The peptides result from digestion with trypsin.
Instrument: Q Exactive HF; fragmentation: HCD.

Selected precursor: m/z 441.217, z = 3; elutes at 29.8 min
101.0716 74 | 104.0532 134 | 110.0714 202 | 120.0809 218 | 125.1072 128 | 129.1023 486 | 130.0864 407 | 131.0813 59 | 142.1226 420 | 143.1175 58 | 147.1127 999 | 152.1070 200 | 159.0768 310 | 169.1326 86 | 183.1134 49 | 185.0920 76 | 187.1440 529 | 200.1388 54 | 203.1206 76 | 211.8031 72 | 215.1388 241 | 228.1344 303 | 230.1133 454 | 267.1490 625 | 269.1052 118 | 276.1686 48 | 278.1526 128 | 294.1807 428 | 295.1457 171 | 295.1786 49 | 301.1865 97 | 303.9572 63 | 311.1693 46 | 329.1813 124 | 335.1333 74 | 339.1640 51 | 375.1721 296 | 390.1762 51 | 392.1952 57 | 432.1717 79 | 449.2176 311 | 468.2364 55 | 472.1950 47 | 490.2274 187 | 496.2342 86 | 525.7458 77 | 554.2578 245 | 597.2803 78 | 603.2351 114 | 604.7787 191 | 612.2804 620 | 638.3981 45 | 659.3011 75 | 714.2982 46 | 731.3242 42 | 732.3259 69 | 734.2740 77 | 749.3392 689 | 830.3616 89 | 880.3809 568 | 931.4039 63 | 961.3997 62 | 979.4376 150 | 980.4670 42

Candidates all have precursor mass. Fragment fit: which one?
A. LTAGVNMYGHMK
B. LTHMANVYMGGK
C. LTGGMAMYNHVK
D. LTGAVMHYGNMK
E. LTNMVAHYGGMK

Answer: D, LTGAVMHYGNMK.

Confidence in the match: 0.99
Fragment matches:
  147.1127 y1
  749.3392 y6
  612.2804 y5
  880.3809 y7
  187.1440 a2
  129.1023 y1-H2O
  230.1133 int TGA
  130.0864 y1-NH3
  449.2176 y4
  159.0768 int TG
  228.1344 int GAV
  375.1721 y6(2+)
  554.2578 y10(2+)
  215.1388 b2
  110.0714 immonium H
  604.7787 y11(2+)
  490.2274 y8(2+)
  104.0532 immonium M
  278.1526 y2
  329.1813 int TGAV
  269.1052 int MH
  432.1717 int MHY
  525.7458 y9(2+)
  335.1333 int YGN
  131.0813 int TG-CO
  392.1952 y3
  472.1950 int HYGN